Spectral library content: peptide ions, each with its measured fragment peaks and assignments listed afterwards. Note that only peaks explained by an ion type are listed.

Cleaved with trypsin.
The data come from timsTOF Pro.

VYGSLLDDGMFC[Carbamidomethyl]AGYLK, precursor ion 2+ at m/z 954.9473
235.141/4.10% a2,
260.194/5.90% y2,
320.158/3.74% b3,
389.182/17.32% b4-18,
480.283/3.32% y4,
492.280/18.90% a5,
502.261/7.42% b5-18,
520.272/15.05% b5,
534.290/7.00% y5-17,
551.319/9.27% y5,
615.349/18.21% b6-18,
633.353/10.21% b6,
686.305/3.26% y12-18^2,
711.348/12.52% y6,
743.353/2.84% y13-17^2,
748.386/3.58% b7,
858.414/25.42% y7,
863.417/4.79% b8,
989.443/4.32% y8,
1033.477/4.05% b10-18,
1046.482/13.95% y9,
1161.509/14.89% y10,
1276.529/35.79% y11,
1389.620/20.06% y12,
1809.817/21.11% y16,
1908.882/100.00% precursor
Confidence in the match: very strong

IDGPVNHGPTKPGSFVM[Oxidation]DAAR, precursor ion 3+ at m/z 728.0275
448.208/4.79% y8-17^2,
482.262/5.55% b5,
501.749/4.79% y10-64^2,
505.252/6.81% int PVNHG,
533.751/6.81% y10^2,
579.258/3.72% y5,
597.801/3.53% y11^2,
632.984/4.03% y18^3,
633.315/6.17% y18^3+i,
635.828/3.47% b13^2,
678.318/13.23% y6,
696.847/6.81% y13^2,
716.350/5.92% b7-17,
733.360/5.80% b7,
785.390/3.02% y15-17^2,
825.388/3.47% y7,
850.903/3.40% y16^2,
851.412/4.22% y16^2+i,
900.440/3.78% y17^2,
905.449/5.48% y9-64,
945.482/3.21% y19-64^2,
969.443/4.60% y9,
977.484/9.83% y19^2,
1066.503/5.92% y10,
1116.571/5.67% b11,
1449.716/16.00% y14,
1586.777/22.18% y15,
1889.959/14.37% y19-64,
1953.961/76.00% y19,
2068.980/42.65% y20,
2182.071/100.00% precursor
Confidence in the match: very strong

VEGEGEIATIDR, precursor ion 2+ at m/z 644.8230
229.116/4.20% b2,
273.121/1.76% y2-17,
286.139/3.75% b3,
290.144/1.90% y2,
316.111/1.98% int EGE,
371.194/3.07% int GEIA,
397.172/1.41% b4-18,
403.229/4.81% y3,
487.248/1.34% y4-17,
504.277/27.05% y4,
557.304/3.25% y5-18,
573.254/1.30% a6,
575.314/66.50% y5,
601.245/1.69% b6,
670.393/2.01% y6-18,
688.397/49.56% y6,
767.357/1.44% b8-18,
799.426/1.08% y7-18,
817.441/18.15% y7,
856.455/3.74% y8-18,
874.462/79.30% y8,
985.494/2.81% y9-18,
1003.506/7.30% y9,
1042.513/8.69% y10-18,
1060.526/100.00% y10,
1171.559/3.10% y11-18,
1189.565/17.33% y11
Confidence in the match: very strong

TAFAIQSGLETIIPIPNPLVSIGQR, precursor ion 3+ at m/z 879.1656
391.195/6.15% b4,
422.238/2.56% int PIPN,
504.279/7.54% b5,
532.299/2.23% y10-17^2,
560.314/2.54% y5,
632.338/5.14% b6,
719.371/4.67% b7,
758.961/2.15% y14^2,
869.519/18.65% y8,
871.461/1.34% b9-18,
889.478/6.20% b9,
983.560/3.41% y9,
1000.500/2.01% b10-18,
1018.516/6.98% b10,
1080.614/100.00% y10,
1101.550/12.87% b11-18,
1119.560/15.11% b11,
1214.641/9.87% b12-18,
1232.645/27.44% b12,
1290.750/62.93% y12,
1345.736/12.52% b13,
1403.831/22.95% y13
Confidence in the match: very strong